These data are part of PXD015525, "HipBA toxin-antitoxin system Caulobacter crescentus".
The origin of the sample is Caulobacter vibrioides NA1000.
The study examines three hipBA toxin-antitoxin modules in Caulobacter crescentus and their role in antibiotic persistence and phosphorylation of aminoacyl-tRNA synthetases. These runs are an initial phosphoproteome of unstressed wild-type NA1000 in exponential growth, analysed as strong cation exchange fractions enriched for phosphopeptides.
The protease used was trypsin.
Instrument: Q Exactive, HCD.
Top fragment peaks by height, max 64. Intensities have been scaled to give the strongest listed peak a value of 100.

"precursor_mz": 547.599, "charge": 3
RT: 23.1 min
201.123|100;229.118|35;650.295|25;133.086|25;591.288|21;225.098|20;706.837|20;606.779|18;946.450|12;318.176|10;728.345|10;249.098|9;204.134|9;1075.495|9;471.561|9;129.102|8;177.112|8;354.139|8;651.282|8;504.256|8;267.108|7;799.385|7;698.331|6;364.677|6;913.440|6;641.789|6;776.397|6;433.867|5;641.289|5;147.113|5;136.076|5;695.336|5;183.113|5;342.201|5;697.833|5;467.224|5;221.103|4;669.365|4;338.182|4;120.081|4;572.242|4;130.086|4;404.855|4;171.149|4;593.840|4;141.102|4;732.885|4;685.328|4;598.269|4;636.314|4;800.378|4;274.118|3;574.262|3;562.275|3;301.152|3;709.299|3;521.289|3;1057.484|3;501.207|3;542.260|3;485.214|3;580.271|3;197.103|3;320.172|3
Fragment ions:
120.081: imm F
129.102: y1-H2O
130.086: y1-NH3
147.113: y1
197.103: int SH-CO
201.123: a2
204.134: y2
225.098: int SH
229.118: b2
249.098: int HE-H2O
267.108: int HE
274.118: int SW
301.152: y3-NH3
318.176: y3
320.172: int LSH-H2O
338.182: int LSH
342.201: b3
354.139: int SHE
364.677: y6++
433.867: y11+++
467.224: int LSHE
471.561: y12+++
485.214: int HEFA
501.207: int SHEF
504.256: y4
574.262: y5-NH3
591.288: y5
598.269: y10-NH3++
606.779: y10++
641.289: y11-H2O++
641.789: y11-H2O++ isotope
650.295: y11++
695.336: b6
697.833: y12-H2O++
698.331: y12-NH3++
706.837: y12++
728.345: y6
799.385: y7
913.440: b8
946.450: y8
1057.484: y9-H2O
1075.495: y9
Best hit: DLLSHEFAHSWNGK (confidence 0.99)
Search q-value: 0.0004; Protein: M61 glycyl aminopeptidase (CCNA_03146, A0A0H3CCH2); Location: 328-341; Precursor neutral mass: 1639.775 Da